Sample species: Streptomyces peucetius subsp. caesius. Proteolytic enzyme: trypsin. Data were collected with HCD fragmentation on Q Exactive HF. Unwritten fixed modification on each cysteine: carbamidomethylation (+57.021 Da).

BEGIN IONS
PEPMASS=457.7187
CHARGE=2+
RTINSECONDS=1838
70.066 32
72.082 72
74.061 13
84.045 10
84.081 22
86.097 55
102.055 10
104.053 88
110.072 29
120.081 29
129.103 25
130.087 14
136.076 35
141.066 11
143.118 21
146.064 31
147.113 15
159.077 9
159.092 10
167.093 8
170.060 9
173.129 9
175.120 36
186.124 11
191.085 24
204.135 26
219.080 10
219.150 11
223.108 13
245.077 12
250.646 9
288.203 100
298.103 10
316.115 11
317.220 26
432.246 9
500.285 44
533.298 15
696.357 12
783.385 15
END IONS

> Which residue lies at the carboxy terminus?
The residue is lysine (K).

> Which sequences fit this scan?
1) MSYTDLGK - firm

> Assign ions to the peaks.
74.06,Imm-T
84.08,Imm-K-NH3
86.10,Imm-L/I
104.05,Imm-M
129.10,y1-H2O+
130.09,y1-NH3+
136.08,Imm-Y
147.11,y1+
186.12,y2-H2O+
191.09,a2+
204.14,y2+
219.08,b2+
317.22,y3+
432.25,y4+
533.30,y5+
696.36,y6+
783.39,y7+